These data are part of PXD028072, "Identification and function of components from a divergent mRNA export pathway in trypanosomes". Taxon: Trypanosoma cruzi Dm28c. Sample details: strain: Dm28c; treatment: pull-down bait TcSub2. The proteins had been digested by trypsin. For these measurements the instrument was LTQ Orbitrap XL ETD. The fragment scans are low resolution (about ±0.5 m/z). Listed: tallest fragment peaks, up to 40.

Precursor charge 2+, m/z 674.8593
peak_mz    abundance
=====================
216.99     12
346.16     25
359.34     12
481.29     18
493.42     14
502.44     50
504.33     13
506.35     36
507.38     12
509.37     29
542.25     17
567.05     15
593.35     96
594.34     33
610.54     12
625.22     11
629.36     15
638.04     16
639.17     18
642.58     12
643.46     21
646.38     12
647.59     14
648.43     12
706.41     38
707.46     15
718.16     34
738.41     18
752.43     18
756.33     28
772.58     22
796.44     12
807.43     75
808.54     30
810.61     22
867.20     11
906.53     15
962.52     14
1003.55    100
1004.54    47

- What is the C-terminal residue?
  Arginine [R].

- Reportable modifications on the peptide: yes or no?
  No, none.

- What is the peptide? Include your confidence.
  TDEPVTLSFALR (prob. 0.99)

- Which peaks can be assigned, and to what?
  216.99 -> b2, 346.16 -> b3, 359.34 -> y3, 493.42 -> y9-H2O^2+, 502.44 -> y9^2+, 506.35 -> y4, 507.38 -> y4 13C, 542.25 -> b5, 567.05 -> y10^2+, 593.35 -> y5, 594.34 -> y5 13C, 625.22 -> b6-H2O, 706.41 -> y6, 707.46 -> y6 13C, 738.41 -> b7-H2O, 756.33 -> b7, 807.43 -> y7, 808.54 -> y7 13C, 906.53 -> y8, 962.52 -> a9, 1003.55 -> y9, 1004.54 -> y9 13C

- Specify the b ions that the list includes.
  b2, b3, b5 and b7.

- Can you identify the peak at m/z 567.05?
  The ion y10^2+ accounts for m/z 567.05: the last 10 residues (EPVTLSFALR), charge 2+.

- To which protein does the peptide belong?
  DNA sliding clamp PCNA (TCDM_03151, V5DL99), residues 229 to 240.

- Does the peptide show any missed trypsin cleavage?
  Zero.